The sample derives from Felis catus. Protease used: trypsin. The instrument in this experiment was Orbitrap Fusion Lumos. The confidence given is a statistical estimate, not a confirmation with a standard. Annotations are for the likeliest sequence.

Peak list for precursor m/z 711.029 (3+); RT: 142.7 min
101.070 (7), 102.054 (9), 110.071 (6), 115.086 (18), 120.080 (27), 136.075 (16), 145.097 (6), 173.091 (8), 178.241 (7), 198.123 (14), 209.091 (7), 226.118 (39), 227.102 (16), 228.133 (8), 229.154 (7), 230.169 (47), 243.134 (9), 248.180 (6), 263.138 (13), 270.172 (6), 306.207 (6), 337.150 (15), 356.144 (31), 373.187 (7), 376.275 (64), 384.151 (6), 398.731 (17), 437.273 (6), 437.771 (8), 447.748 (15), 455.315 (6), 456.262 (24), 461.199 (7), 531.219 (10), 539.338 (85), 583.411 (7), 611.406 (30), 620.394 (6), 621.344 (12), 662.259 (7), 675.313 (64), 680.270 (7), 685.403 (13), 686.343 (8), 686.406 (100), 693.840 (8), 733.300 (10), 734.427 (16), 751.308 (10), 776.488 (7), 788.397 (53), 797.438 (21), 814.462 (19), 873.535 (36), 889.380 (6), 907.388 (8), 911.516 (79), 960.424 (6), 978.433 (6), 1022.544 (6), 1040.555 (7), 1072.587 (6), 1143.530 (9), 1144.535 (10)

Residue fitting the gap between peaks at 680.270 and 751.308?
The spacing comes out at 71.038. That corresponds to alanine (A), residue mass 71.037.

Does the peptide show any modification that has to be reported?
Yes. What should be reported: a TMT 6/10/11-plex tag on K18.

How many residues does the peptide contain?
Length: 18 residues.

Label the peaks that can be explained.
- 376.28: y1
- 539.34: y2
- 270.17: y2++
- 686.41: y3
- 814.46: y4
- 911.52: y5
- 456.26: y5++
- 1040.56: y6
- 173.09: b2
- 680.27: b7
- 751.31: b8
- 907.39: b10
- 978.43: b11
- 797.44: y4-NH3
- 447.75: y5-NH3++
- 1022.54: y6-H2O
- 384.15: b5-H2O
- 531.22: b6-H2O
- 662.26: b7-H2O
- 733.30: b8-H2O
- 889.38: b10-H2O
- 960.42: b11-H2O
- 145.10: a2
- 198.12: int(PQ-CO)
- 209.09: int(EP-H2O)
- 226.12: int(PQ)
- 227.10: int(EP)
- 228.13: int(AVG)
- 243.13: int(IE)
- 373.19: int(PQF)
- 101.07: imm(Q)
- 102.05: imm(E)
- 120.08: imm(F)
- 136.08: imm(Y)
- 230.17: cleaved tag

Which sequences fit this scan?
TADGGFMAVGAIEPQFYK[+229.1629] [confident, 99%]

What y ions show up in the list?
y1, y2, y3, y4, y5 and y6.